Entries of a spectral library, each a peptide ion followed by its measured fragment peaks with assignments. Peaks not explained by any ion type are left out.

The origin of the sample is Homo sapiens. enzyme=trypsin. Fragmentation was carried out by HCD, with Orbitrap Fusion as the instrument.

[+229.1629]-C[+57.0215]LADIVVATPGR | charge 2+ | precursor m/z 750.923
155.08|6 internal PG
157.11|3 y1-18
158.09|7 y1-17
171.11|4 internal VA
175.12|26 y1
215.11|6 y2-17
230.17|100 cleaved tag
300.15|6 internal LAD
312.17|42 y3-17
329.19|25 y3
362.21|26 a1
390.20|47 b1
399.22|3 internal ADIV
413.22|5 y4-17
430.24|7 y4
475.29|11 a2
501.28|11 y5
503.28|18 b2
574.32|11 b3
600.34|9 y6
689.35|81 b4
699.41|11 y7
802.43|47 b5
812.50|47 y8
901.50|52 b6
927.52|13 y9
998.56|21 y10
1000.57|21 b7
1071.61|15 b8
1111.65|17 y11
1172.65|6 b9
Estimated probability: 99%

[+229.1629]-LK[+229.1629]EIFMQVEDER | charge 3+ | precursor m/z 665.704
120.08|16 imm(F)
158.09|6 y1-17
175.12|44 y1
176.12|2 y1 isotope
230.17|61 cleaved tag
260.11|5 internal MQ
286.15|4 y2-18
287.14|5 y2-17
304.16|100 y2
315.26|6 a1
343.25|8 b1
350.76|5 b2^2
407.17|2 internal FMQ
415.28|41 b3^2
419.19|6 y3
459.31|2 internal K[+229.1629]E-28
471.82|26 b4^2
487.30|2 internal K[+229.1629]E
545.35|34 b5^2
548.23|2 y4
610.87|16 b6^2
674.91|28 b7^2
700.51|2 b2
724.44|3 b8^2
758.34|2 y6-17
775.35|6 y6
788.96|3 b9^2
826.93|6 y11^2
829.55|5 b3
837.97|2 b10-17^2
846.48|10 b10^2
906.40|9 y7
910.98|4 b11^2
942.65|3 b4
1053.47|12 y8
1089.70|5 b5
1166.54|7 y9
1220.74|4 b6
1295.59|6 y10
Estimated probability: 99%